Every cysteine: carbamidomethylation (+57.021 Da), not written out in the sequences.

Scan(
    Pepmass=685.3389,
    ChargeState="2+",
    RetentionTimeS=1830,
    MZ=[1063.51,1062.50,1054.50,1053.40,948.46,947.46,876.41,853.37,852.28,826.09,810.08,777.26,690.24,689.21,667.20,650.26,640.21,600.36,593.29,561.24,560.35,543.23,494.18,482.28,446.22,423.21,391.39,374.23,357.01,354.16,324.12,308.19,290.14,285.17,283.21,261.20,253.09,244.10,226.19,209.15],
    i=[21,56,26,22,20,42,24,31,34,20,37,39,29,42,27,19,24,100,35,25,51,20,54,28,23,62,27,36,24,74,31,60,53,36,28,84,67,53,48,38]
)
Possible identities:
1. AVHDAVGCWINK - secure, 99%
Mods: only the fixed ones
Monoisotopic mass: 1368.6609 Da
Explained intensity: 51%
Bond coverage: 9 of 11
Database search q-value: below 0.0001
From protein: Probable xanthine dehydrogenase subunit D (pucD, O32144)
Ions assigned:
600.36	y10^2
261.20	y2
423.21	b4
308.19	b3
1062.50	y9
494.18	b5
290.14	b3-H2O
560.35	y4
947.46	y8
777.26	y6
374.23	y3
593.29	b6
561.24	y4 13C
876.41	y7
1063.51	y9 13C
948.46	y8 13C
543.23	y4-NH3
650.26	b7

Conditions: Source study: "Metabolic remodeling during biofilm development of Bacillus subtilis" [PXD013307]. Material from Bacillus subtilis subsp. subtilis NCIB 3610 = ATCC 6051 = DSM 10 was analysed. Experimental condition: strain: NCIB 3610; material: pellicle biofilm cells; time: 28 h. Cleaved with trypsin. The experiment used HCD for fragmentation. Fragment m/z values are accurate only to about 0.5.